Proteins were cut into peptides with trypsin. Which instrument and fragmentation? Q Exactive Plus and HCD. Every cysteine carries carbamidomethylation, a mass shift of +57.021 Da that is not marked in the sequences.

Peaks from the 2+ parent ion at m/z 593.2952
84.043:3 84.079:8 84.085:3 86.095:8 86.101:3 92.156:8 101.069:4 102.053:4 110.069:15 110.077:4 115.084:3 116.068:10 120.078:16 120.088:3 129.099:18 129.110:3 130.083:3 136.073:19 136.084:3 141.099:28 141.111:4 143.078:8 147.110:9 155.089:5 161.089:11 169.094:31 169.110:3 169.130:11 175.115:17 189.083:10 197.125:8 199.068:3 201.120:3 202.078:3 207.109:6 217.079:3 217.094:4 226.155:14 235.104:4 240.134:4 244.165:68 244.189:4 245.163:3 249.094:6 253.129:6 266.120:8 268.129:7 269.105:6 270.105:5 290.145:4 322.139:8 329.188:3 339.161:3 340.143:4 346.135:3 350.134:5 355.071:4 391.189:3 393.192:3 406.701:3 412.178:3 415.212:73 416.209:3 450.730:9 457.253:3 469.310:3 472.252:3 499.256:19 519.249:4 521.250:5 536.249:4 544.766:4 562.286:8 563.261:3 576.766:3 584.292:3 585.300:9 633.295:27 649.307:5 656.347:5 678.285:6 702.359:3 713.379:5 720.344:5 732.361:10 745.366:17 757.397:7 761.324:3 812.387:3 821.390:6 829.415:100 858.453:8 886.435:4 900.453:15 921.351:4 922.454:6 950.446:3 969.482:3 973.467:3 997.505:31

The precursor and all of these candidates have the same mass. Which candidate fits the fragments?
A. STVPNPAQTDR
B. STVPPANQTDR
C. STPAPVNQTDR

C
Match counts for b and y ions: 6 for A, 7 for B and 11 for C.

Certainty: confident
Assigned peaks:
829.415	y7
415.212	y7(2+)
997.505	y9
633.295	y5
499.256	y9(2+)
900.453	y8
732.361	y6
450.730	y8(2+)
268.129	b3-18
519.249	y4
290.145	y2
584.292	p-18(2+)
812.387	y7-17
406.701	y7-17(2+)
84.043	imm Q-17
391.189	y3